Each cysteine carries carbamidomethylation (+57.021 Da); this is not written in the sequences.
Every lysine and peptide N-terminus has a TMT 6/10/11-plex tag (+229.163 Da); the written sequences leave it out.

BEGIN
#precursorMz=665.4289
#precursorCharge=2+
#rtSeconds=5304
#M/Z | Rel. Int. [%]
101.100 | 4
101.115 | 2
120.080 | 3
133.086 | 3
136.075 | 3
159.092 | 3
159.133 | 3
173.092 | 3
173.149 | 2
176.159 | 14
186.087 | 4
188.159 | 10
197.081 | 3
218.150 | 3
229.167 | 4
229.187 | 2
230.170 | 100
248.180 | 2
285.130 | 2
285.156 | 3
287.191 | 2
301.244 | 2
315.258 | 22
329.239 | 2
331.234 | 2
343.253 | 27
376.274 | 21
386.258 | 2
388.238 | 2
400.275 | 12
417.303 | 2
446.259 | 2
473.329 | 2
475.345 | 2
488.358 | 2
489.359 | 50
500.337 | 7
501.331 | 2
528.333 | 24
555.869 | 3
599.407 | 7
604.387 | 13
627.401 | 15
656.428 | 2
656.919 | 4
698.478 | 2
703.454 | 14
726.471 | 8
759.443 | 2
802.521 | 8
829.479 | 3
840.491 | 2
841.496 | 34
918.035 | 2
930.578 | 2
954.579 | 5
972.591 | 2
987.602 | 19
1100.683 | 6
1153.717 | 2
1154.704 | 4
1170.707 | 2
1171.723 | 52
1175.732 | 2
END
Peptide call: IGQVVDLK [firm, 99%]
Calculated monoisotopic mass: 1328.8433 Da | Mass error: -0.1 ppm | Observed mass: 1328.843 Da | Residues the ladder does not order: none
What each peak is: 186.087 internal-GQ, 230.170 intact tag, 285.156 internal-GQV, 315.258 a1, 343.253 b1, 376.274 y1, 400.275 b2, 489.359 y2, 500.337 a3, 528.333 b3, 599.407 a4, 604.387 y3, 627.401 b4, 656.428 precursor-H2O++, 656.919 precursor-NH3++, 698.478 a5, 703.454 y4, 726.471 b5, 802.521 y5, 841.496 b6, 930.578 y6, 954.579 b7, 987.602 y7

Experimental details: The sample is from Equus caballus. Conditions of this sample: material: saliva; mixed conditions: acute abdominal disease and healthy horses with pooled internal standard. Proteolytic enzyme: trypsin. MS instrument: Q Exactive Plus.